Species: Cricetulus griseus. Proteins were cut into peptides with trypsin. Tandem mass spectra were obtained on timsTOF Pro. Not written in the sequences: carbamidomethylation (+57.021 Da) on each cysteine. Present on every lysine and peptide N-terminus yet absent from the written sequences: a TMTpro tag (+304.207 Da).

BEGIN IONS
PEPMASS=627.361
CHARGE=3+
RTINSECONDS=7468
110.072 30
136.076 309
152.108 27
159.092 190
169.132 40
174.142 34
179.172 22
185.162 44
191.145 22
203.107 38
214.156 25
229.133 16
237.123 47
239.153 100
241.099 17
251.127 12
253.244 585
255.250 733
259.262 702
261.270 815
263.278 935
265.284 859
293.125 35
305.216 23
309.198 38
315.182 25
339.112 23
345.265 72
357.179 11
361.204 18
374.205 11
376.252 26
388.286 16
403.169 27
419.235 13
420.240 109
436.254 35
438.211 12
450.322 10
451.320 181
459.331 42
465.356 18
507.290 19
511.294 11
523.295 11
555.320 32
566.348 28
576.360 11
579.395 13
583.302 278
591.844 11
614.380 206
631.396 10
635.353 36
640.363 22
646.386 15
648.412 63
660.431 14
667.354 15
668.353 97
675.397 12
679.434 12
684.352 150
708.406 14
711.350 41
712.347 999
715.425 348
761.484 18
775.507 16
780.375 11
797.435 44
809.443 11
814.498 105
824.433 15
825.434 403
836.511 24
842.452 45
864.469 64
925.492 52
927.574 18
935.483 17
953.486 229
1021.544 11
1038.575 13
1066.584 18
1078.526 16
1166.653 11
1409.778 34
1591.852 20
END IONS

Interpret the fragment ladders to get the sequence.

The precursor ion (m/z 627.361, charge 3+) has a neutral mass of 1879.061 Da.

y series | from C-terminus | start H2O + H+ (19.018):
y1 451.320: +432.302 = K(+304.21)
y2 614.380: +163.060 = Y
y3 715.425: +101.045 = T
y4 814.498: +99.073 = V
y5 927.574: +113.076 = L/I
From the last y ion to the intact peptide (MH+): 952.49 = a stretch that the mass alone does not identify

b ladder (N-terminus first), start = proton (1.007):
b1 420.240: +419.233 = D with the terminal +304.21
b2 583.302: +163.062 = Y
b3 712.347: +129.045 = E
b4 825.434: +113.087 = L/I
b5 953.486: +128.052 = Q
b6 1066.584: +113.098 = L/I

The matching peptide is DYELQLVTYK; 1879.059 Da is its calculated mass. Telling L from I takes more than these masses.

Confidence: 0.99
Peak labels:
136.076  Imm-Y
305.216  whole tag
420.240  b1
451.320  y1
576.360  y7-17(2+)
583.302  b2
614.380  y2
684.352  a3
712.347  b3
715.425  y3
797.435  a4
814.498  y4
825.434  b4
925.492  a5
927.574  y5
935.483  b5-18
953.486  b5
1038.575  a6
1066.584  b6